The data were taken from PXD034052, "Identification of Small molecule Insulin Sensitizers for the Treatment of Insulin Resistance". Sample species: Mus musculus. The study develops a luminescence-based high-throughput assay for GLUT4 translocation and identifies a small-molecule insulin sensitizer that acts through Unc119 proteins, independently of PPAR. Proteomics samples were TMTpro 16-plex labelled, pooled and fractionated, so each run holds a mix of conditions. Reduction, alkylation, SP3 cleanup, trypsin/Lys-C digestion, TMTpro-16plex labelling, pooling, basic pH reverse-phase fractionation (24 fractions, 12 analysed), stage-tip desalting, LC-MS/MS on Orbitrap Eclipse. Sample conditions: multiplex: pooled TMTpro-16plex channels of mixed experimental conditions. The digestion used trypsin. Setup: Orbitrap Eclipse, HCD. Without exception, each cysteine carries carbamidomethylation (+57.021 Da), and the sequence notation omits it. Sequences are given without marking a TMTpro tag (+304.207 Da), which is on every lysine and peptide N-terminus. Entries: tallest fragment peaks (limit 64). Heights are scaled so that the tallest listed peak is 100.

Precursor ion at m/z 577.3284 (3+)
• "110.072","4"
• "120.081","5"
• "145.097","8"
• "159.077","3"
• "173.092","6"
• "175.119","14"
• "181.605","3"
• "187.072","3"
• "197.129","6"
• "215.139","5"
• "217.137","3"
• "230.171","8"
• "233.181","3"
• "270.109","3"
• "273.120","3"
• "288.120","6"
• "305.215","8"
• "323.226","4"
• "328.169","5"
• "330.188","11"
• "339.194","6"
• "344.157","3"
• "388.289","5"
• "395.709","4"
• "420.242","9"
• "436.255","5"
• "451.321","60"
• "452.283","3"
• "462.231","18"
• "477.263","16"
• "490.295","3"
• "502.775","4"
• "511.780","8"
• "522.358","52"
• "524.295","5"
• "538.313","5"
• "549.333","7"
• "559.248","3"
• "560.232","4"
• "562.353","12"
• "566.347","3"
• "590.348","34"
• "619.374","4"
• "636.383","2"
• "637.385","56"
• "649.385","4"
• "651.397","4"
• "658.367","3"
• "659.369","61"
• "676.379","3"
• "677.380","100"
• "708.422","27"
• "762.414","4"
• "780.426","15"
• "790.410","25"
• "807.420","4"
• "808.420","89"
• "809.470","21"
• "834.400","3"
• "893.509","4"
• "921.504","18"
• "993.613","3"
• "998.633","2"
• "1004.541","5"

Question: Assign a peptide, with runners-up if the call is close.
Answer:
- DGISMLTADAK, 99%

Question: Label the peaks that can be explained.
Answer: 451.321 (y1); 522.358 (y2); 637.385 (y3); 708.422 (y4); 809.470 (y5); 420.242 (b1); 477.263 (b2); 590.348 (b3); 677.380 (b4); 808.420 (b5); 921.504 (b6); 619.374 (y3-H2O); 659.369 (b4-H2O); 790.410 (b5-H2O); 1004.541 (b7-H2O); 562.353 (a3); 649.385 (a4); 780.426 (a5); 893.509 (a6); 145.097 (internal-TA-CO); 159.077 (internal-AD-CO); 173.092 (internal-TA); 187.072 (internal-AD); 197.129 (internal-LT-H2O); 215.139 (internal-LT); 270.109 (internal-TAD-H2O); 288.120 (internal-TAD); 305.215 (intact tag)

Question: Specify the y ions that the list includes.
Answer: y1, y2, y3, y4 and y5.